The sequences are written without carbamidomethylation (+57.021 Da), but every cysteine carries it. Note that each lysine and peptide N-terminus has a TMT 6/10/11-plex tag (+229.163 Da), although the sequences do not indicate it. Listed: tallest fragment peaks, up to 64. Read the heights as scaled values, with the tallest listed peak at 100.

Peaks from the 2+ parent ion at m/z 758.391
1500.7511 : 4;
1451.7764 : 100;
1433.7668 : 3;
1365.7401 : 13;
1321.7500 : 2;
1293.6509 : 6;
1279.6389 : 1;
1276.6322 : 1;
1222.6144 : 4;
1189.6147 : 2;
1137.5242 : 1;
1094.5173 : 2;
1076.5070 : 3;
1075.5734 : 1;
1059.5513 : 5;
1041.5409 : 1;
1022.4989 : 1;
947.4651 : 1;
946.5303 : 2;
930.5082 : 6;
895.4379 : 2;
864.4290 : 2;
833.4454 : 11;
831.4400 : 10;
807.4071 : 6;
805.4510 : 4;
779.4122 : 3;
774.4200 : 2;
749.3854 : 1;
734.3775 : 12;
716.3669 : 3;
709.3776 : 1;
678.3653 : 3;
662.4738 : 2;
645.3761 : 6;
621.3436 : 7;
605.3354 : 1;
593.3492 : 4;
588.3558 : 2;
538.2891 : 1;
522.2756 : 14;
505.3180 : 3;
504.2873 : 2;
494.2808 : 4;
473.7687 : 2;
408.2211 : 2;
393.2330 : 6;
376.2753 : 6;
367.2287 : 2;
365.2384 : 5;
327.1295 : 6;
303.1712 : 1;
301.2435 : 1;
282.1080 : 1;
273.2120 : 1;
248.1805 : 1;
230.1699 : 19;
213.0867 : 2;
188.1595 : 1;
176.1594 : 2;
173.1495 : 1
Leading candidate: YEVGEGM(ox)EK [confident, 99%]
Explained intensity: 37%; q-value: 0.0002; Protein: Elongation factor Ts (tsf, P64054); Location: 271-279; Measured neutral mass: 1514.767 Da; Residues the ladder does not order: none
Explained peaks:
230.1699 → intact tag
365.2384 → a1
376.2753 → y1
393.2330 → b1
494.2808 → a2
505.3180 → y2
522.2756 → b2
588.3558 → y3-CH4SO
593.3492 → a3
621.3436 → b3
645.3761 → y4-CH4SO
678.3653 → b4
709.3776 → y4
749.3854 → prec-H2O++
774.4200 → y5-CH4SO
779.4122 → a5
807.4071 → b5
831.4400 → y6-CH4SO
864.4290 → b6
895.4379 → y6
930.5082 → y7-CH4SO
947.4651 → b7-CH4SO
1059.5513 → y8-CH4SO
1076.5070 → b8-CH4SO

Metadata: Sample organism: Staphylococcus aureus. Experimental condition: tmt mix: ticagrelor doses and temperatures (2D thermal proteome profiling). Proteolysis: trypsin. Data acquired on Q Exactive.